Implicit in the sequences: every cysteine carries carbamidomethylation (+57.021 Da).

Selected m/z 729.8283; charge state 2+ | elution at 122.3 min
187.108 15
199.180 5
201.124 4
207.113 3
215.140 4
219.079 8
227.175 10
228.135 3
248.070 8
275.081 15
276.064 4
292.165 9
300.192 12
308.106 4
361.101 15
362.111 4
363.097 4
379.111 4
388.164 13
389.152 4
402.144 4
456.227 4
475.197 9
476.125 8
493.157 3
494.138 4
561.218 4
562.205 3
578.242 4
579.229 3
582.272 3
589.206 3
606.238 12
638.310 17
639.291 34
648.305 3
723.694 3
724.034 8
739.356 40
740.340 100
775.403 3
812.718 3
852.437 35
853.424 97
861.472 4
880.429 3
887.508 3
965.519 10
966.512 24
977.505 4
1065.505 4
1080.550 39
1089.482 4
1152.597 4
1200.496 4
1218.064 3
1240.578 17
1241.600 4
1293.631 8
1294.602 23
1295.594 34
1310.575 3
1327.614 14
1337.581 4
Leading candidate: MSCNLITGMFQ[+0.9840]R (very strong, 99%)
Calculated mass: 1457.6465 Da | Mass error: -3.1 ppm | Protein match: Elongation factor 1-gamma (EEF1G, P26641)
Annotated peaks: 199.180: int. LI-CO | 215.140: int. IT | 219.079: b2 | 227.175: int. LI | 228.135: int. NL | 248.070: int. SC | 275.081: int. CN | 361.101: b3-H2O | 362.111: int. SCN | 379.111: b3 | 388.164: int. CNL | 475.197: int. SCNL | 476.125: b4-NH3 | 493.157: b4 | 578.242: a5 | 582.272: y4 | 589.206: b5-NH3 | 606.238: b5 | 639.291: y5 | 740.340: y6 | 853.424: y7 | 966.512: y8 | 1080.550: y9 | 1240.578: y10 | 1310.575: y11-NH3 | 1327.614: y11

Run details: Source species: Homo sapiens. Fragmentation = HCD.